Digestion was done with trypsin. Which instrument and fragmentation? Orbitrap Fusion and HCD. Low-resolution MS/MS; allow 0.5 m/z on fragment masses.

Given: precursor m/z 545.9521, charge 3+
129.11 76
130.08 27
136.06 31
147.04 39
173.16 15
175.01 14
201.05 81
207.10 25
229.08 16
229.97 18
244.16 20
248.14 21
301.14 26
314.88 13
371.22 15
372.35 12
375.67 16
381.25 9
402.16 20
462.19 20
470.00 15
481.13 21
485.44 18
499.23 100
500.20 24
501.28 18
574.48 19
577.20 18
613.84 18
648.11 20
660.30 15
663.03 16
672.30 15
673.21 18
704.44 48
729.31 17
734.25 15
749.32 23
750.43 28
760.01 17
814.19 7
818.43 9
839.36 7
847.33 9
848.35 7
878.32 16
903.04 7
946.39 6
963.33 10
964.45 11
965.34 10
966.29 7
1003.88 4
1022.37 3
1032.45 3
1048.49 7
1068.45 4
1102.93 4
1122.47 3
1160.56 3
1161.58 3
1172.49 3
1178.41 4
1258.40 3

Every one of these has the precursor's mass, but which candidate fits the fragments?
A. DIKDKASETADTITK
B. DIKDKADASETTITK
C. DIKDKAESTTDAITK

Best fit: A
The matched b and y ions number 12 for A, 7 for B and 9 for C.

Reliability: 0.99
Labelled peaks:
y1-H2O	129.11
y1	147.04
a2	201.05
b2	229.08
y2-H2O	229.97
y2	248.14
b5++	301.14
y7++	375.67
y4	462.19
y13+++	470.00
y5	577.20
y13++	704.44
y7	749.32
y8	878.32